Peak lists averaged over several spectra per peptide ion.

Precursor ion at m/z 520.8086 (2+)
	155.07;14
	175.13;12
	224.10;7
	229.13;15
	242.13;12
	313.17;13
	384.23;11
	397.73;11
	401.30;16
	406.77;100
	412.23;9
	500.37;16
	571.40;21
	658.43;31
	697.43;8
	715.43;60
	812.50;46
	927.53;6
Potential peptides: {"LDPGSAVLLR": "99%"}
Elemental formula: C46H81N13O14; Cleavages seen: 8 of 9; Organism: Rattus norvegicus
Annotation: 175.13 (y1), 229.13 (b2), 384.23 (y3-17), 397.73 (y8-18^2+), 401.30 (y3), 406.77 (y8^2+), 500.37 (y4), 571.40 (y5), 658.43 (y6), 697.43 (y7-18), 715.43 (y7), 812.50 (y8), 927.53 (y9)

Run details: The sample was prepared from Rattus norvegicus. Fragmented by CID. Low-resolution MS/MS; allow 0.5 m/z on fragment masses.